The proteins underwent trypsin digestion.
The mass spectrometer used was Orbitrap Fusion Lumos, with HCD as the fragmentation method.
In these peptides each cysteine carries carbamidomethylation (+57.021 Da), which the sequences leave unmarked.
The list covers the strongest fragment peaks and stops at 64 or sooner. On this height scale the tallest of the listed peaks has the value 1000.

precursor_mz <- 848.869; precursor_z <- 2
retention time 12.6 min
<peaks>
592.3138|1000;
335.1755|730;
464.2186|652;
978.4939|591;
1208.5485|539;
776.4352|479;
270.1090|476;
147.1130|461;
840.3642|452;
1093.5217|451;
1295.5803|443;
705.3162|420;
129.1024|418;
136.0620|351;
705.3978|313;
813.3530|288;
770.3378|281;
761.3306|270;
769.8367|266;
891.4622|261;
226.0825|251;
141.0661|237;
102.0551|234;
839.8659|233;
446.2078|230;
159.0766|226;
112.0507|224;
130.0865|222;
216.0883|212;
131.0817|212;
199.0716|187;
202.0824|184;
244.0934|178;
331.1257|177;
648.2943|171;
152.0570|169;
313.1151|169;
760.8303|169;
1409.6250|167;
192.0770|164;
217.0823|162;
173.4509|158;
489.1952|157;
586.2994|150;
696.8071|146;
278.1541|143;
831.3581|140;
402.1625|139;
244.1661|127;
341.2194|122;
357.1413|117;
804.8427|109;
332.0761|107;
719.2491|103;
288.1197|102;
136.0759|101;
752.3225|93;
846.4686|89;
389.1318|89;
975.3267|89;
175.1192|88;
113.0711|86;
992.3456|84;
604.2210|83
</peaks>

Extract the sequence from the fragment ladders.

Precursor neutral mass is 1695.723 Da (m/z 848.869, charge state 2+).

Starting from water plus a proton (19.018), the y series reads from the C-terminus:
y1 147.1130: +128.0952 = K
y2 278.1541: +131.0411 = M
y3 335.1755: +57.0214 = G
y4 464.2186: +129.0431 = E
y5 592.3138: +128.0952 = K
y6 705.3978: +113.0840 = L/I
y7 776.4352: +71.0374 = A
y8 891.4622: +115.0270 = D
y9 978.4939: +87.0317 = S
y10 1093.5217: +115.0278 = D
y11 1208.5485: +115.0268 = D
y12 1295.5803: +87.0318 = S
y13 1409.6250: +114.0447 = N
Gap from the last y ion to MH+: 287.11 = a gap, left open

The b series goes from the N-terminus, and its starting value is a proton (1.007):
b2 159.0766: +158.0693 = possibly A + S, or G + T
b3 288.1197: +129.0431 = E
b4 402.1625: +114.0428 = N
b5 489.1952: +87.0327 = S
b6 604.2210: +115.0258 = D
b7 719.2491: +115.0281 = D
b? 992.3456: +273.0965 = possibly C(+57.02) + L/I, or S + W

These steps get as far as [158.0693 Da]ENSDDSDALKEGMK, leaving the gaps open. Mass does not tell L from I, so L stands for either.

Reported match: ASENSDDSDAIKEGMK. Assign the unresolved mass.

158.0693 Da is AS, whose residues add up to 158.069.
The peptide's calculated mass is 1695.726 Da.

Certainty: confident, 99%
Peak assignments:
  147.1130 y(1)
  278.1541 y(2)
  335.1755 y(3)
  464.2186 y(4)
  592.3138 y(5)
  705.3978 y(6)
  776.4352 y(7)
  891.4622 y(8)
  978.4939 y(9)
  1093.5217 y(10)
  1208.5485 y(11)
  1295.5803 y(12)
  648.2943 y(12)++
  1409.6250 y(13)
  705.3162 y(13)++
  769.8367 y(14)++
  813.3530 y(15)++
  159.0766 b(2)
  288.1197 b(3)
  402.1625 b(4)
  489.1952 b(5)
  604.2210 b(6)
  719.2491 b(7)
  992.3456 b(10)
  129.1024 y(1)-H2O
  130.0865 y(1)-NH3
  446.2078 y(4)-H2O
  696.8071 y(13)-NH3++
  760.8303 y(14)-H2O++
  761.3306 y(14)-NH3++
  804.8427 y(15)-NH3++
  141.0661 b(2)-H2O
  270.1090 b(3)-H2O
  975.3267 b(10)-NH3
  131.0817 a(2)
  839.8659 precursor-H2O++
  840.3642 precursor-NH3++
  199.0716 internal SE-H2O
  202.0824 internal NS
  217.0823 internal SE
  226.0825 internal EN-H2O
  244.0934 internal EN
  313.1151 internal SEN-H2O
  331.1257 internal SEN
  389.1318 internal DSDA
  102.0551 immonium E
  770.3378 y(14)++ isotope